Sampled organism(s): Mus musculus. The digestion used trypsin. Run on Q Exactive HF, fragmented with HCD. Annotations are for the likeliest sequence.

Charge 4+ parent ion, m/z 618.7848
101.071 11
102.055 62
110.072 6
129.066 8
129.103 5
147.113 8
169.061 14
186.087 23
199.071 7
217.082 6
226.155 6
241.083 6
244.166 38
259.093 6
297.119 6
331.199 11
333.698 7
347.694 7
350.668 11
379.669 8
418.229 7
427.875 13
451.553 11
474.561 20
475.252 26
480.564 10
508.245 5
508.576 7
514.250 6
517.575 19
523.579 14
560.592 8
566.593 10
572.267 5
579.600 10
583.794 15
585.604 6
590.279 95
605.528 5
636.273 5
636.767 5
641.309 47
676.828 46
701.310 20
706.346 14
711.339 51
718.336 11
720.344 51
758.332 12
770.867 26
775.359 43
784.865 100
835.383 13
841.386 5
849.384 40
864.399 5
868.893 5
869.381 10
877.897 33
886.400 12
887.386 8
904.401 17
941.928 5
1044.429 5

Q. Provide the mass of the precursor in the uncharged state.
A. The neutral mass is 2471.110 Da, from (m/z − 1.00728) × 4.

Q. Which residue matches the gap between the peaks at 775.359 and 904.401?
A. gap=129.042; residue=glutamate (E); residue mass=129.043

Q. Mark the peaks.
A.
mz,ion
101.071,imm Q
102.055,imm E
110.072,imm H
129.103,y1-H2O
147.113,y1
186.087,int. GQ
199.071,int. SE-H2O
217.082,int. SE
226.155,y2-H2O
241.083,int. EE-H2O
244.166,y2
259.093,int. EE
331.199,y3
347.694,b5^2
350.668,y7-H2O^2
379.669,y8-NH3^2
418.229,y4
427.875,b11^3
451.553,b12^3
475.252,y5
480.564,b13^3
523.579,b14^3
566.593,b15^3
572.267,y6-H2O
583.794,b10^2
585.604,b16^3
590.279,y6
641.309,b11^2
676.828,b12^2
701.310,y7-NH3
711.339,b13-H2O^2
718.336,y7
720.344,b13^2
758.332,y8-NH3
775.359,y8
784.865,b14^2
849.384,b15^2
868.893,b16-H2O^2
869.381,b16-NH3^2
877.897,b16^2
904.401,y9
941.928,b17^2

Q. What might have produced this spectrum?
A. TRWLHSGRGDDASEEGQN(deam)GSSPK (confidence 99%)

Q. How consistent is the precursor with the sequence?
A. The deviation from the calculated m/z of 618.7838 is +1.6 ppm.

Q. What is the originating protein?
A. Alpha-adducin (Add1, Q9QYC0), residues 445 to 467.